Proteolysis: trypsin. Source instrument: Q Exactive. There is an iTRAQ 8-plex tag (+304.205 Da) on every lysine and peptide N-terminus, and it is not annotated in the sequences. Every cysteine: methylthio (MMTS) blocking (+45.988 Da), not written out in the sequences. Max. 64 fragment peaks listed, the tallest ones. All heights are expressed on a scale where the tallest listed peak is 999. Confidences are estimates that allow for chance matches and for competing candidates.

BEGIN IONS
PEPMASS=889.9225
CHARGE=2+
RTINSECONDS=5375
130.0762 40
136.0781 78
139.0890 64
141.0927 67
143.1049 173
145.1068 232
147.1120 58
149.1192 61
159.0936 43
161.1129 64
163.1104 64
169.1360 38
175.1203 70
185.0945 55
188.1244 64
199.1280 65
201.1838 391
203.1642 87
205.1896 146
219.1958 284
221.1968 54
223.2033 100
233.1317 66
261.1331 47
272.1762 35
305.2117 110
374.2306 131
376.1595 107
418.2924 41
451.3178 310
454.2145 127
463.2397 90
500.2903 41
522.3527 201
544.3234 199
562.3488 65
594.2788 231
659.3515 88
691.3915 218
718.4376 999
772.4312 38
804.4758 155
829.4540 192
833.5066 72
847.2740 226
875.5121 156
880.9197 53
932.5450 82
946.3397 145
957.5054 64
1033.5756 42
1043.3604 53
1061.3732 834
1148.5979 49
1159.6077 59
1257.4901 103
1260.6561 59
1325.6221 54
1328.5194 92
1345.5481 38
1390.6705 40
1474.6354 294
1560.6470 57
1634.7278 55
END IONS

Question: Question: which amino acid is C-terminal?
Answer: K = lysine.

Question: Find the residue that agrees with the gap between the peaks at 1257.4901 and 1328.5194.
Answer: It works out to 71.0293, which fits alanine (A) (residue mass 71.0371).

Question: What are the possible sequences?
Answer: CCDEVDPVAK
Confidence: near certain, 99%
Other candidates: -

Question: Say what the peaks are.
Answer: 451.3178 = y1; 522.3527 = y2; 833.5066 = y5; 1325.6221 = y9; 454.2145 = b1; 847.2740 = b4; 946.3397 = b5; 1061.3732 = b6; 1257.4901 = b8; 1328.5194 = b9; 1159.6077 = y8-NH3; 1043.3604 = b6-H2O; 880.9197 = parent-H2O++; 305.2117 = cleaved tag